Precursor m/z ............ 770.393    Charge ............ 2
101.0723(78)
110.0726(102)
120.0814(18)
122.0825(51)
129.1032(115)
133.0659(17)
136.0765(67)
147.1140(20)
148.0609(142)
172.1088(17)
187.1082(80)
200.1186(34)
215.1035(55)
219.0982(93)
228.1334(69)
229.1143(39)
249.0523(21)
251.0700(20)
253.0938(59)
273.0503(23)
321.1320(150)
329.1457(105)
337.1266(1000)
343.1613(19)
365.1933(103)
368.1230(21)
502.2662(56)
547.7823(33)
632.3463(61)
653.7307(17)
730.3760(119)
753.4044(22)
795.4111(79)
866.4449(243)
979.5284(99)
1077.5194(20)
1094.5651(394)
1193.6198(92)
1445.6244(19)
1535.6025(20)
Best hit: NIHPGLYAIDVQAE, probability 0.99
PTMs: none; Formula: C69H106N18O22; Calculated mass: 1538.7729 Da; Bond coverage: 10 of 13; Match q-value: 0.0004; Species: Paramecium tetraurelia; Order not shown by the fragments: N1-I2, P4-L6
Peak labels: 110.0726 [H immonium], 136.0765 [Y immonium], 148.0609 [y1], 187.1082 [int DV-CO], 215.1035 [int DV], 219.0982 [y2], 228.1334 [b2], 329.1457 [y3-H2O], 343.1613 [int DVQ], 365.1933 [b3], 502.2662 [int PGLYA], 547.7823 [b10(2+)], 632.3463 [b6], 795.4111 [b7], 866.4449 [b8], 979.5284 [b9], 1077.5194 [b10-NH3], 1094.5651 [b10], 1193.6198 [b11]

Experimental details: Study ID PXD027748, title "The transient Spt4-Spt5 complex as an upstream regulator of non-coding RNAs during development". The sample was obtained from Paramecium tetraurelia. Conditions of this sample: material: whole-cell extract; time: beginning of sexual cycle (meiosis); medium: WGP medium, then starved; extract: anti-FLAG immunoprecipitate. The protein sample was treated with trypsin for digestion. Instrument | Q Exactive.